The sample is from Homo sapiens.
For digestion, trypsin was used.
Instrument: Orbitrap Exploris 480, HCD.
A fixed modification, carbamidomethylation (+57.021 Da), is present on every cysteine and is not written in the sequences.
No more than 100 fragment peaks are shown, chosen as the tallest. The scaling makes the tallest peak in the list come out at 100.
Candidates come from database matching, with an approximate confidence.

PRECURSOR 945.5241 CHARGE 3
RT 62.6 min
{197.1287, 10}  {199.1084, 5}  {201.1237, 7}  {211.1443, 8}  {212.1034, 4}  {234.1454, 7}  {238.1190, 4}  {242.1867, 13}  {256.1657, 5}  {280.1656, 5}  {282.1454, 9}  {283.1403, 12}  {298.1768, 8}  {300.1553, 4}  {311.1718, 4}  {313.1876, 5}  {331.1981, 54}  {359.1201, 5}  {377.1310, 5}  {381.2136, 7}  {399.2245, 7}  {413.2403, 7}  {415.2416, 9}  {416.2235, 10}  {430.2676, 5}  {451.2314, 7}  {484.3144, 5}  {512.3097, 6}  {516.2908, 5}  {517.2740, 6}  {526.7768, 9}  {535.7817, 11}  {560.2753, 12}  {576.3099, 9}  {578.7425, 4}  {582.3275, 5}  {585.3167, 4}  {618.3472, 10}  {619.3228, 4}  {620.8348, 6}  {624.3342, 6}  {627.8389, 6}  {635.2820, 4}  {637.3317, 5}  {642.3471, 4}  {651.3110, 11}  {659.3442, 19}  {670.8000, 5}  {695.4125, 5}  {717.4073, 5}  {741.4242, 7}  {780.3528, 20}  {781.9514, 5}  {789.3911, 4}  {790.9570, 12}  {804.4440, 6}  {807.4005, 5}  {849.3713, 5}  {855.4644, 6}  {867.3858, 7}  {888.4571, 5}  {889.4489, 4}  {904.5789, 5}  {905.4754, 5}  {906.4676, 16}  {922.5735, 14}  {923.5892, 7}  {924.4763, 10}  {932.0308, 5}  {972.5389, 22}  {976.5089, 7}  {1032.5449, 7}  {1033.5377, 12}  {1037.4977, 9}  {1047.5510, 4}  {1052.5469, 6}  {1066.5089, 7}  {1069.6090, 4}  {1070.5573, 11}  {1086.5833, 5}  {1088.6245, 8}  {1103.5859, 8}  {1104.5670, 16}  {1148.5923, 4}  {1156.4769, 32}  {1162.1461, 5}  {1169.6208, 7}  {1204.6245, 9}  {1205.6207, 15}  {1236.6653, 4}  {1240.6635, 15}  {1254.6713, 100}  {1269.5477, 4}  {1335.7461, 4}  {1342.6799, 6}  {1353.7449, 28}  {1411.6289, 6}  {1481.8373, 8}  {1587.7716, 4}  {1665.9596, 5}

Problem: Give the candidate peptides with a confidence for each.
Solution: VPTTLM[Oxidation]PVNTVALKVPANPASVSTVPSK
Assignment confidence: firm, 98%

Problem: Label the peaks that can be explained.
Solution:
y2 234.1454
y3 331.1981
y4 430.2676
y6 618.3472
y7 717.4073
y8 804.4440
y10 972.5389
y11 1086.5833
y13 1254.6713
y13²⁺ 627.8389
y17 1665.9596
y22²⁺ 1088.6245
y23²⁺ 1162.1461
b2 197.1287
b3 298.1768
b4 399.2245
b5 512.3097
b6 659.3442
b8 855.4644
b10 1070.5573
b11 1169.6208
b12 1240.6635
b13 1353.7449
b14 1481.8373
b14²⁺ 741.4242
b15²⁺ 790.9570
b18²⁺ 932.0308
y3-H2O 313.1876
y4-NH3 413.2403
y13-H2O 1236.6653
y13-NH3²⁺ 619.3228
b3-H2O 280.1656
b4-H2O 381.2136
b10-H2O 1052.5469
b13-H2O 1335.7461
b15-H2O²⁺ 781.9514
a5 484.3144
internal PT 199.1084
internal TV 201.1237
internal NP 212.1034
internal LK 242.1867
internal PTT-H2O 282.1454
internal PAN 283.1403
internal PTT 300.1553
internal PVN 311.1718
internal PANPA 451.2314
internal PTTLM[Oxidation] 560.2753
internal PVNTVA 582.3275

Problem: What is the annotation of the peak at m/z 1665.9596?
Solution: That peak, m/z 1665.9596, is y17: the last 17 residues (ALKVPANPASVSTVPSK), charge 1+.

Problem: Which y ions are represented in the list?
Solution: y2, y3, y4, y6, y7, y8, y10, y11, y13, y17, y22 and y23.